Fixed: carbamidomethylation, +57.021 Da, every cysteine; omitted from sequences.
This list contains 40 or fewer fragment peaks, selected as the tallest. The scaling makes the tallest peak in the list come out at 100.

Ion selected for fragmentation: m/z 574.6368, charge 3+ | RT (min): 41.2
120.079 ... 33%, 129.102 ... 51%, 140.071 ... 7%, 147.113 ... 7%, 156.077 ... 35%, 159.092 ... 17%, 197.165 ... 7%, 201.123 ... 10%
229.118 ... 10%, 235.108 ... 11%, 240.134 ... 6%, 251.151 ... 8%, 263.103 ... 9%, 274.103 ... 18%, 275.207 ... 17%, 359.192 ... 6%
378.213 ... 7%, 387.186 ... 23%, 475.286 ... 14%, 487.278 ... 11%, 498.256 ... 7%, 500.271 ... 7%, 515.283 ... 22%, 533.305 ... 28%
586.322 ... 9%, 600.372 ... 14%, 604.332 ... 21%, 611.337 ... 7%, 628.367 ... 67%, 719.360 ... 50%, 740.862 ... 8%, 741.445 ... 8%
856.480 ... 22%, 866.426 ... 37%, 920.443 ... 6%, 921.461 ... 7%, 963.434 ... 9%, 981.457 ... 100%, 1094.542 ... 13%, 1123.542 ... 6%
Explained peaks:
y1: 147.11
y2: 275.21
y4: 475.29
y5: 604.33
y6: 719.36
y7: 866.43
y8: 981.46
y9: 1094.54
y13++: 740.86
b5: 515.28
b6: 628.37
b7: 741.45
b8: 856.48
y1-H2O: 129.10
y5-H2O: 586.32
y8-H2O: 963.43
b5-NH3: 498.26
b6-NH3: 611.34
a6: 600.37
IS internal: 201.12
DL internal: 229.12
DF-CO internal: 235.11
DF internal: 263.10
SAD internal: 274.10
ISAD internal: 387.19
imm. F: 120.08
Possible identities:
1) KISADLIDFDEAEKK - 0.99
Elemental formula: C76H124N18O27
Monoisotopic mass: 1720.8883 Da
Explained intensity: 79%
Bonds covered: 10 of 14
Protein: Arf-GAP domain-containing protein (SMACR_09463, A0A8S8ZI51)
Residues: 261-275
Protein's organism: Sordaria macrospora
Precursor neutral mass: 1720.889 Da

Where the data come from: Sample species: Sordaria macrospora. The sample: strain: R19027 (wild type); genotype: wild type; genome: PRJNA391581; material: mycelium; time: 7 days; medium: BMM liquid medium; method: trypsin digestion, pH 8. Protein cleavage by trypsin.